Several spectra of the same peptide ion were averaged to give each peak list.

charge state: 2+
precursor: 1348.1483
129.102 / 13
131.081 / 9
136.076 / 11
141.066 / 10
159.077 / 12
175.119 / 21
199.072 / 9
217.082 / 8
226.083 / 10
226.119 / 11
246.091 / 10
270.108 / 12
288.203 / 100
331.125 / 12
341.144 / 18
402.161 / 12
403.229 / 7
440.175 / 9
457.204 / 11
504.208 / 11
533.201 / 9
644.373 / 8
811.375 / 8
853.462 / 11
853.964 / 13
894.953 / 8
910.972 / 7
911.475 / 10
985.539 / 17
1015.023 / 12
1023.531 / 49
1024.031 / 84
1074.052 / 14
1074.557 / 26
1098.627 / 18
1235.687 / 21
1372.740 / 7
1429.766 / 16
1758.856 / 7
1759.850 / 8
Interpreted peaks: y(1) at 175.119 | y(2) at 288.203 | y(3) at 403.229 | y(5) at 644.373 | y(8) at 985.539 | y(9) at 1098.627 | y(10) at 1235.687 | y(11) at 1372.740 | y(12) at 1429.766 | y(14)++ at 853.462 | y(15)++ at 910.972 | y(17)++ at 1023.531 | y(18)++ at 1074.052 | b(2) at 159.077 | b(4) at 402.161 | y(17)-NH3++ at 1015.023 | b(2)-H2O at 141.066 | b(3)-H2O at 270.108 | a(2) at 131.081 | int SE-H2O at 199.072 | int SE at 217.082 | int PQ at 226.119 | int SEN at 331.125 | int PQD at 341.144 | int PQDY at 504.208 | imm(Y) at 136.076 | y(14)++ 13C at 853.964 | y(15)++ 13C at 911.475 | y(17)++ 13C at 1024.031 | y(18)++ 13C at 1074.557
Rank 1: ASENM(ox)TPQDYIGHHLNNLQLDLR 99%
Calculated monoisotopic mass: 2694.2820 Da
Intensity explained: 86%
Cleavages seen: 15 of 22
Taxon: Escherichia coli

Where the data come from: Sample species: Escherichia coli. Fragmentation method: HCD.